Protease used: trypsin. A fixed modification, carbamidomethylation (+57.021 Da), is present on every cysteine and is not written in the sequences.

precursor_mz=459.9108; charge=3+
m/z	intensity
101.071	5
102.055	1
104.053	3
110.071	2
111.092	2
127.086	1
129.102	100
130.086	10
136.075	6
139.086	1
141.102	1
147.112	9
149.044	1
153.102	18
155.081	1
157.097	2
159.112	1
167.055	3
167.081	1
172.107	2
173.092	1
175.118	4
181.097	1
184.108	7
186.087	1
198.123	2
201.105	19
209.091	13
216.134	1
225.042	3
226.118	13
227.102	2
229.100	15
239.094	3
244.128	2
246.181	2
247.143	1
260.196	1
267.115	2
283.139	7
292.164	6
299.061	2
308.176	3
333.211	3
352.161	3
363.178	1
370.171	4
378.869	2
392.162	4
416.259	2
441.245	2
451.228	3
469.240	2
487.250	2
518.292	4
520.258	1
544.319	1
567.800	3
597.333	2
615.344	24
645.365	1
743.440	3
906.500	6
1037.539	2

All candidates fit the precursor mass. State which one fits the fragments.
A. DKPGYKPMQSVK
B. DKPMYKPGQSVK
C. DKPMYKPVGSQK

Pick B, DKPMYKPGQSVK.

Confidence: 0.99
Peak annotations:
mz,ion
101.071,imm Q
104.053,imm M
129.102,y1-18
130.086,y1-17
136.075,imm Y
147.112,y1
216.134,a2
226.118,b2-18
227.102,b2-17
244.128,b2
246.181,y2
283.139,int PGQ
308.176,y6^2+
333.211,y3
370.171,int PGQS
378.869,y10^3+
392.162,int PMY
469.240,int PGQSV
518.292,y5
520.258,int KPMY
567.800,y10^2+
597.333,y6-18
615.344,y6
743.440,y7
906.500,y8
1037.539,y9